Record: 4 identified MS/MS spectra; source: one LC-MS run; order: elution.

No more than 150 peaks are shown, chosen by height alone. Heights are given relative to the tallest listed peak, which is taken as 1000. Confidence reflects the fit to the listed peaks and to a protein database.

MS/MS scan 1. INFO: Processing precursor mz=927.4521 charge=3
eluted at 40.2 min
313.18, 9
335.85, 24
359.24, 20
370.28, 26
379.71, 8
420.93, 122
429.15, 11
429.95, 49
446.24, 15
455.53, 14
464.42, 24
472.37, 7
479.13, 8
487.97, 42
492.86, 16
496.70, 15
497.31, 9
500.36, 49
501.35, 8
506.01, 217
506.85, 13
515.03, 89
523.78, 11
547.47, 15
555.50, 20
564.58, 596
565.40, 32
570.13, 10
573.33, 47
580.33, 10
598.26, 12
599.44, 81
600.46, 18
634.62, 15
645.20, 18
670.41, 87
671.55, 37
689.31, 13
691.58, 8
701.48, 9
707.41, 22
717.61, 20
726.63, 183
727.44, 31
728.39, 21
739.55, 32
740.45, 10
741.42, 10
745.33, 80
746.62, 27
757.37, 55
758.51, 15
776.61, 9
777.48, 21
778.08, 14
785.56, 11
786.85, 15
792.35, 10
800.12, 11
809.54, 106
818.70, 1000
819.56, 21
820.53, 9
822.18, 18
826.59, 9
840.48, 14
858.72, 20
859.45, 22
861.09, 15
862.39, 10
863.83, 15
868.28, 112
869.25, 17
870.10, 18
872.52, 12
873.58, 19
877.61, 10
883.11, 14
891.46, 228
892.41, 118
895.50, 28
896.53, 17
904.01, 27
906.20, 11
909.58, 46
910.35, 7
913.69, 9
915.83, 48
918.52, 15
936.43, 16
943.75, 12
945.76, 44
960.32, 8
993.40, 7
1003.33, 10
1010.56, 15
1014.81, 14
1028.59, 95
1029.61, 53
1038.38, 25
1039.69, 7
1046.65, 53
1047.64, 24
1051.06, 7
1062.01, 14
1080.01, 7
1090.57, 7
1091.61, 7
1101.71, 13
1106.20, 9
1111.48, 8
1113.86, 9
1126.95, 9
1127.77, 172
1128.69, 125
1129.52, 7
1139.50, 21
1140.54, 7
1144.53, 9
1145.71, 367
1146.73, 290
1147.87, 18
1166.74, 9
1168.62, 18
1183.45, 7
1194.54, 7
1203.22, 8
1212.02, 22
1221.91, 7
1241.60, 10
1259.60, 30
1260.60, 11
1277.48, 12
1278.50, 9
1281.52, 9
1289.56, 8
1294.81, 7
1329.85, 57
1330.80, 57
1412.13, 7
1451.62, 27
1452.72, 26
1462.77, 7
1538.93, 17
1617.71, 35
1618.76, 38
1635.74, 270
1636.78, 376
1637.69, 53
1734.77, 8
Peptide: (+229.16)-AQAVASTSTVPSPSQTM(+15.99)PSC(+57.02)TSPSR
Certainty: 99%
PTMs: a TMT 6/10/11-plex tag on the N-terminus, oxidation on M17 and carbamidomethylation on C20
Molecular formula: C110[13C]4H191N32[15N]O43S2
Measured neutral mass: 2779.334 Da
Peak labels: 359.24 is y3 | 500.36 is b3 | 501.35 is b3+i | 599.44 is b4 | 600.46 is b4+i | 670.41 is b5 | 671.55 is b5+i | 707.41 is y6 | 726.63 is y13^2 | 739.55 is b6-H2O | 740.45 is b6-H2O+i | 809.54 is y15-H2O^2 | 818.70 is y15^2 | 868.28 is y16^2 | 891.46 is y8 | 892.41 is y8+i | 909.58 is y17-H2O^2 | 1028.59 is b9-H2O or b19-H2O^2 | 1038.38 is y9 | 1046.65 is b9 | 1047.64 is b9+i | 1127.77 is b10-H2O | 1139.50 is y10 | 1140.54 is y10+i | 1145.71 is b10 | 1146.73 is b10+i | 1329.85 is b12 | 1330.80 is b12+i | 1451.62 is y13 | 1452.72 is y13+i | 1617.71 is y15-H2O | 1618.76 is y15-NH3 | 1635.74 is y15

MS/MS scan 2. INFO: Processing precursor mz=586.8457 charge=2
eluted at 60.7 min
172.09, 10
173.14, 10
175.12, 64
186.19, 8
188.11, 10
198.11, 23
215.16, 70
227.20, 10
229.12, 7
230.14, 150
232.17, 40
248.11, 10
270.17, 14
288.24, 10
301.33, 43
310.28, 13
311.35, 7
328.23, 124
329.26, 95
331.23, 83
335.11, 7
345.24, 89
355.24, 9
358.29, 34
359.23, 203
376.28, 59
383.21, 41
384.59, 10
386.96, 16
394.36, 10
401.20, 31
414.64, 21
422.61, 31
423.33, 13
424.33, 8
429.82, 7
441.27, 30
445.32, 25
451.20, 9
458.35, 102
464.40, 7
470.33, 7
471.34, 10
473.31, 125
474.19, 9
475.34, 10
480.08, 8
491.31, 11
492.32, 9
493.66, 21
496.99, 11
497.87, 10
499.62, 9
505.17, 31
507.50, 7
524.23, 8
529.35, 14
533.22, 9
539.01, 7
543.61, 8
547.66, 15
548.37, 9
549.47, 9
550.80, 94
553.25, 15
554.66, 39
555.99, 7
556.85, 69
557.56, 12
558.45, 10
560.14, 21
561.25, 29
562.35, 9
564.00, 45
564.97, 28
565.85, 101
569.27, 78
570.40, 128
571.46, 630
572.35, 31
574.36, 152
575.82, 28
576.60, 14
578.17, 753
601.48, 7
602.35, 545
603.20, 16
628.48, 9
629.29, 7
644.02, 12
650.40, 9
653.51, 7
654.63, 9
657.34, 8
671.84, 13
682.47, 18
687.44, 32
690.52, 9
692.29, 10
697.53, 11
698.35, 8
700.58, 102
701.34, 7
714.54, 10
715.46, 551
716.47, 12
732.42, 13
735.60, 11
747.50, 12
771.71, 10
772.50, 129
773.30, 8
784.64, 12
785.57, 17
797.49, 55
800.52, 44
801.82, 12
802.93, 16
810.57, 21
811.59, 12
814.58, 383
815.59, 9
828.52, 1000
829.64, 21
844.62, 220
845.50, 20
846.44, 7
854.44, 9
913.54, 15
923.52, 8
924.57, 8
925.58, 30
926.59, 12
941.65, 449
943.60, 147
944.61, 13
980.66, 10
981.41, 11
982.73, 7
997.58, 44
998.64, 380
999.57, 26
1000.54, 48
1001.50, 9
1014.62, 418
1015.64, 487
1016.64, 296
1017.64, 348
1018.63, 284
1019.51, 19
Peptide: (+229.16)-ENELLLGR
Certainty: 99%
PTMs: a TMT 6/10/11-plex tag on the N-terminus
Molecular formula: C48[13C]4H90N13[15N]O16
Measured neutral mass: 1171.677 Da
Peak labels: 175.12 is y1 | 215.16 is y2-NH3 | 232.17 is y2 | 328.23 is y3-NH3 | 331.23 is a1 | 345.24 is y3 | 359.23 is b1 | 441.27 is y4-NH3 | 445.32 is a2 | 458.35 is y4 | 473.31 is b2 | 474.19 is b2+i | 571.46 is y5 | 572.35 is y5+i | 574.36 is a3 | 578.17 is p-H2O^2 | 602.35 is b3 | 603.20 is b3+i | 687.44 is a4 | 700.58 is y6 | 715.46 is b4 | 716.47 is b4+i | 797.49 is y7-NH3 | 800.52 is a5 | 810.57 is b5-H2O | 811.59 is b5-H2O+i | 814.58 is y7 | 815.59 is y7+i | 828.52 is b5 | 829.64 is b5+i | 941.65 is b6 | 998.64 is b7 | 999.57 is b7+i

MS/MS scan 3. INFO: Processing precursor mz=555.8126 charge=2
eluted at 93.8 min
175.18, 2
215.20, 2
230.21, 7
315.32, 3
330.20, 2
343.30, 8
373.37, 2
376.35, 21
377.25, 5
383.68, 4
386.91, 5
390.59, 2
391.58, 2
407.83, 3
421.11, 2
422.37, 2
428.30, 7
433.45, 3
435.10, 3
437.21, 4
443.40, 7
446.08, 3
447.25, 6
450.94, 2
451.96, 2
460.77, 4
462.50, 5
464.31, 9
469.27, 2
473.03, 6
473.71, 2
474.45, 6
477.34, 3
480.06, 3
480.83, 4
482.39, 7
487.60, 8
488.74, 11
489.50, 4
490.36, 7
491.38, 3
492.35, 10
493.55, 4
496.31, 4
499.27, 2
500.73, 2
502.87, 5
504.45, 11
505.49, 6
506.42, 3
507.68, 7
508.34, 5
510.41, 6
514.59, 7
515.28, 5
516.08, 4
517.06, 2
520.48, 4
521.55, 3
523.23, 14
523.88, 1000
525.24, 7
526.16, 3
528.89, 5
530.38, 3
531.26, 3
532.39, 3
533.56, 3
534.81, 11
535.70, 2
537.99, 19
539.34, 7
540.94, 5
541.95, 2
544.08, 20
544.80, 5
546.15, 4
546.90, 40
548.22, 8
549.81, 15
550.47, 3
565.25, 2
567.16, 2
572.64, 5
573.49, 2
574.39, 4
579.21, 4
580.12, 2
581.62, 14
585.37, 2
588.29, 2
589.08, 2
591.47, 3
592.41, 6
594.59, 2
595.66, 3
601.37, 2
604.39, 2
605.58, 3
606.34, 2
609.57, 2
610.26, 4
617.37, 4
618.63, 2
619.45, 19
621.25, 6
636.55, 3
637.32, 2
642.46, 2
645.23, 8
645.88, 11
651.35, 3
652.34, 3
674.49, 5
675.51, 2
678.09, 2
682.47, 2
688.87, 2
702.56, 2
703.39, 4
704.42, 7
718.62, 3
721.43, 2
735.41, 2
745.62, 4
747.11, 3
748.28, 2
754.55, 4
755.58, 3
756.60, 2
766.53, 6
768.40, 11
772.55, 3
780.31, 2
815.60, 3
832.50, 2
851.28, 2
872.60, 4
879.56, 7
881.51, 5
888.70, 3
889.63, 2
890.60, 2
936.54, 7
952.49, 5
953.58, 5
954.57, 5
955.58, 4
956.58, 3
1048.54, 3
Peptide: (+229.16)-LFEM(+15.99)LGR
Certainty: 90%
PTMs: a TMT 6/10/11-plex tag on the N-terminus and oxidation on M4
Molecular formula: C47[13C]4H84N11[15N]O13S
Measured neutral mass: 1109.611 Da
Peak labels: 546.90 is p-H2O^2

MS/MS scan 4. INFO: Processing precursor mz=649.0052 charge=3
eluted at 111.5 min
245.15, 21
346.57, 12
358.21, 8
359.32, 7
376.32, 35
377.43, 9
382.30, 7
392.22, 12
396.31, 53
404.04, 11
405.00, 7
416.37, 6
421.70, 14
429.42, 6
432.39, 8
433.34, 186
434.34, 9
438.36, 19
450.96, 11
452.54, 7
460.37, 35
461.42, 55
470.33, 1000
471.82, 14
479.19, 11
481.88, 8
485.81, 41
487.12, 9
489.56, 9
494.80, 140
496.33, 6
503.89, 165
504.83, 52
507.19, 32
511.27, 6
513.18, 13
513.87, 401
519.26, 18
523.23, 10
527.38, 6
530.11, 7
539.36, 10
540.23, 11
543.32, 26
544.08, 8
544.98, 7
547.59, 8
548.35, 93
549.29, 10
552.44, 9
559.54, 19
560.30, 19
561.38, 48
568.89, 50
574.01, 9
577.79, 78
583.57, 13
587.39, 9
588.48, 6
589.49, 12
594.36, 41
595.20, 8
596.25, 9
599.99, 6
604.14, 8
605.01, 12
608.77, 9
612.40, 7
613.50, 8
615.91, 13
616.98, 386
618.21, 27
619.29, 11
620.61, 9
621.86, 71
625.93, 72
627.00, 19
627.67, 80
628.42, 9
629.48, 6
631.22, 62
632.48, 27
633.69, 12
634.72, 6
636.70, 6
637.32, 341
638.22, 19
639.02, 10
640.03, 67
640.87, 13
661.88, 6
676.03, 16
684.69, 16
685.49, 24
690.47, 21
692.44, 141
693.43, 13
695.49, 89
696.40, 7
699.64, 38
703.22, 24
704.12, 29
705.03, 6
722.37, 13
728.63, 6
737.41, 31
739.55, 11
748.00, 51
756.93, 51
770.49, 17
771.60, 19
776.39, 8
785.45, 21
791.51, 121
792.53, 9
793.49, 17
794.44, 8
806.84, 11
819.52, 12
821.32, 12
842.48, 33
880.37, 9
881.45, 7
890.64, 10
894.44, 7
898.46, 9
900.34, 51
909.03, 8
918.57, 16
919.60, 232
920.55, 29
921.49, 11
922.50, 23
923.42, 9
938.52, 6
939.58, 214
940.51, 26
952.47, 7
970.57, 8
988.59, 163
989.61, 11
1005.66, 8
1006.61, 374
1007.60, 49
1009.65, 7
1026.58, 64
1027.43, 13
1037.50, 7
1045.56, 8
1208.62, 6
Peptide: (+229.16)-M(+15.99)AIMVQSPM(+15.99)FDGK(+229.16)
Certainty: 98%
PTMs: a TMT 6/10/11-plex tag on the N-terminus, oxidation on M1, oxidation on M9 and a TMT 6/10/11-plex tag on K13
Molecular formula: C79[13C]8H143N17[15N]2O24S3
Measured neutral mass: 1943.994 Da
Peak labels: 376.32 is y1 | 377.43 is y1+i | 433.34 is y2 | 434.34 is y2+i | 460.37 is b6^2 | 470.33 is y6^2 | 494.80 is b7-H2O^2 | 503.89 is b7^2 | 513.87 is y7^2 | 548.35 is y3 | 549.29 is y3+i | 561.38 is b3 | 568.89 is y8-H2O^2 | 577.79 is y8^2 | 616.98 is b9-H2O^2 | 625.93 is b9^2 | 690.47 is b10-H2O^2 | 692.44 is b4 | 693.43 is b4+i | 695.49 is y4 | 696.40 is y4+i | 699.64 is b10^2 | 748.00 is b11-H2O^2 | 756.93 is b11^2 | 791.51 is b5 | 792.53 is b5+i | 842.48 is y5 | 919.60 is b6 | 920.55 is b6+i | 922.50 is y6-NH3 | 923.42 is y6-NH3+i | 939.58 is y6 | 940.51 is y6+i | 988.59 is b7-H2O | 989.61 is b7-H2O+i | 1006.61 is b7 | 1007.60 is b7+i | 1026.58 is y7 | 1027.43 is y7+i

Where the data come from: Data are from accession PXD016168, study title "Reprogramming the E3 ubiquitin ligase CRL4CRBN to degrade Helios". The biological material was derived from Homo sapiens. Sample details: run type: fraction series; strain: Jurkat; material: cells; health: T-cell acute lymphoblastic leukemia cell line; time: 4 hours; tmt channels: vehicle (DMSO) x3, ALV1 1 µM, ALV2 1 µM; fraction: 15. Cleavage enzyme: trypsin. Instrument = Orbitrap Fusion Lumos; fragmentation = CID. Expect fragment mass errors of up to 0.5 m/z.